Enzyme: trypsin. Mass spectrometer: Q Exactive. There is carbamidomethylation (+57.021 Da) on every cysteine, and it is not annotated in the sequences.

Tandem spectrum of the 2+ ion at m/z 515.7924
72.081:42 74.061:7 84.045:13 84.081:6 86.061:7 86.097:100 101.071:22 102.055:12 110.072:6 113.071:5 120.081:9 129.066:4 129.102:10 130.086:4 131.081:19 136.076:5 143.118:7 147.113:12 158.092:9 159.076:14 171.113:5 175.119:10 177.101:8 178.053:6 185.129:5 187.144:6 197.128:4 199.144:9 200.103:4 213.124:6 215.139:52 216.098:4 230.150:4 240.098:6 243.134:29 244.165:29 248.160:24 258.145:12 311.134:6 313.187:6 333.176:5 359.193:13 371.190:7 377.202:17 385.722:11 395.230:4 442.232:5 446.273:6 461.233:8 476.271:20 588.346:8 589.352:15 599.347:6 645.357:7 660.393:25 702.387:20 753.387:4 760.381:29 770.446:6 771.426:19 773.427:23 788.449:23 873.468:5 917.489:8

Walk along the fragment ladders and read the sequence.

Precursor at m/z 515.7924 and 2+, hence neutral mass 1029.570 Da.

The y-ion series, read from the C-terminus, with a start of 19.018 (water plus a proton):
y1 147.113: +128.095 = K
y2 248.160: +101.047 = T
y3 377.202: +129.042 = E
y4 476.271: +99.069 = V
y5 589.352: +113.081 = L/I
y6 660.393: +71.041 = A
y7 788.449: +128.056 = Q
y8 917.489: +129.040 = E
Delta mass, final y ion to intact peptide (MH+): 113.09 = L/I

b fragments, read from the N-terminus, starting with one proton (1.007):
b2 243.134: +242.127 = possibly E + L/I, or K + N
b3 371.190: +128.056 = Q
b4 442.232: +71.042 = A

LEQALVETK matches; calculated mass 1029.571 Da. Caveat: nothing in these steps tells L from I.

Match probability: 99%
Peak assignments:
imm(V)	72.08
imm(T)	74.06
imm(E-H2O)	84.05
imm(K-NH3)	84.08
imm(L/I)	86.10
imm(Q)	101.07
imm(E)	102.06
y1-H2O	129.10
y1-NH3	130.09
y1	147.11
internal AL	185.13
internal QA	200.10
a2	215.14
y2-H2O	230.15
b2	243.13
y2	248.16
internal QAL	313.19
y3-H2O	359.19
b3	371.19
y3	377.20
y7-H2O(2+)	385.72
b4	442.23
y4	476.27
y5	589.35
y6	660.39
y7-H2O	770.45
y7-NH3	771.43
y7	788.45
y8	917.49
Further peaks fit a co-eluting peptide: SAVANAASIAR, charge 2, m/z 515.79; its peaks: b2 159.08, y1 175.12, b3 258.15, y4 446.27, y6 588.35, y7 702.39, y8 773.43